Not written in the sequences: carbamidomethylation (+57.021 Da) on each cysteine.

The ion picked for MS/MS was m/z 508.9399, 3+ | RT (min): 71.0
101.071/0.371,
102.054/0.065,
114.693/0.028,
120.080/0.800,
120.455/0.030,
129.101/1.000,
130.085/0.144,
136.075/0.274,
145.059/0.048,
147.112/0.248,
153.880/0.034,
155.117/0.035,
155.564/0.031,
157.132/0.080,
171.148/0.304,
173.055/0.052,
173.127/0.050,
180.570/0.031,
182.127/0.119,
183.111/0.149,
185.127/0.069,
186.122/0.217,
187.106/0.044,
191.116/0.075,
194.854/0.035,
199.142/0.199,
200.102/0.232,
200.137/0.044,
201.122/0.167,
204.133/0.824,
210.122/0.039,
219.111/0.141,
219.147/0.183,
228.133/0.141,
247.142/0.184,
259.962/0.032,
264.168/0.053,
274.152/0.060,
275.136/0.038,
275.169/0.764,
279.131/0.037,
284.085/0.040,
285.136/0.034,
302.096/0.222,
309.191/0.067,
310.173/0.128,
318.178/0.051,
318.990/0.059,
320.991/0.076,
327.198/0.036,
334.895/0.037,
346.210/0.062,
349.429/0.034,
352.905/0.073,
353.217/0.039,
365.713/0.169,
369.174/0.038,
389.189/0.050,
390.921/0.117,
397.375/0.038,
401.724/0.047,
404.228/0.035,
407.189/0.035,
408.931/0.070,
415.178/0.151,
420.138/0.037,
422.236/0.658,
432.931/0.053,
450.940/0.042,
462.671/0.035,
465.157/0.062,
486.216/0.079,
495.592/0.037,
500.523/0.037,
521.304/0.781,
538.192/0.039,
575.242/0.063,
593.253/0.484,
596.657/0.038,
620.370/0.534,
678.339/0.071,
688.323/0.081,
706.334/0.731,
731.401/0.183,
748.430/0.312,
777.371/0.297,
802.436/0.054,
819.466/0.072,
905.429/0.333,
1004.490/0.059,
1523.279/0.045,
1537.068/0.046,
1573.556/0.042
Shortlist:
#1 KYN[Deamidated]GELAQVVFAGK, probability 0.98
Elemental formula: C70H109N17O21 | Monoisotopic mass: 1523.7984 Da | Error: -0.3 ppm | Matched intensity: 84% | Bond coverage: 10 of 13 | Neutral mass: 1523.798 Da | Order not shown by the fragments: K1-N3, G4-E5
Annotated peaks: y1-H2O = 129.10, y2 = 204.13, immonium F = 120.08, y5 = 521.30, y3 = 275.17, b6 = 706.33, y4 = 422.24, y6 = 620.37, b5 = 593.25, immonium Q = 101.07, b8 = 905.43, y7 = 748.43, internal VV-CO = 171.15, b7 = 777.37, immonium Y = 136.08, y1 = 147.11, internal AQ = 200.10, internal N[Deamidated]GE = 302.10, y2-H2O = 186.12, internal VV = 199.14, internal VF = 247.14, internal VF-CO = 219.15, y7-NH3 = 731.40, internal N[Deamidated]GEL = 415.18, y1-NH3 = 130.09, internal FA = 219.11, internal QV = 228.13, b6-H2O = 688.32, internal LA-CO = 157.13, internal FA-CO = 191.12, y8 = 819.47, a6 = 678.34, internal LA = 185.13, immonium E = 102.05, b5-H2O = 575.24, internal YN[Deamidated]GE = 465.16, internal VVF = 346.21, b2-H2O = 274.15, b9 = 1004.49, y8-NH3 = 802.44, a2 = 264.17, internal N[Deamidated]G = 173.06, internal VFA = 318.18, b7++ = 389.19, internal N[Deamidated]G-CO = 145.06, y8-NH3++ = 401.72, internal QV-CO = 200.14, y2-NH3 = 187.11, internal N[Deamidated]GE-H2O = 284.09, b2-NH3 = 275.14, internal QVV = 327.20, y4-H2O = 404.23, b3 = 407.19

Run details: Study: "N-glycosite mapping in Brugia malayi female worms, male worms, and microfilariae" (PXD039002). Organism: Brugia malayi. Protease used: trypsin. Run on Q Exactive, fragmented with HCD.